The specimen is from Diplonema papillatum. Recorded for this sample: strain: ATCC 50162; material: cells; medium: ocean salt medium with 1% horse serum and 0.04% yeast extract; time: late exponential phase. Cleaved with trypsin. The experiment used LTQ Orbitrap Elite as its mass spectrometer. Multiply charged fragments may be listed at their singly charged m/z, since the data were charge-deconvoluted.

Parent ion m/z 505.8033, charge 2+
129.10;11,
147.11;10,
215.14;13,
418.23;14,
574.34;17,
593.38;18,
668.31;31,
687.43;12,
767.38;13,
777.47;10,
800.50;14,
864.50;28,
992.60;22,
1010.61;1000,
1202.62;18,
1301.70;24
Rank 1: (-17.03)-QVLLRPSSK
Match probability: 90%
Modifications: cyclisation to pyroglutamate on the N-terminus
Chemical formula: C45H79N13O13
Precursor mass error: +0.0 ppm
Intensity explained: 90%
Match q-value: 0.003
Precursor neutral mass: 1009.592 Da
Order taken from the database: Q1-V2, P6-S7
Peak labels:
129.10;11 [y1-H2O],
147.11;10 [y1],
215.14;13 [none],
418.23;14 [y4],
574.34;17 [y5],
593.38;18 [b5],
668.31;31 [none],
687.43;12 [y6],
767.38;13 [none],
777.47;10 [b7],
800.50;14 [y7],
864.50;28 [b8],
992.60;22 [none],
1010.61;1000 [parent],
1202.62;18 [none],
1301.70;24 [none]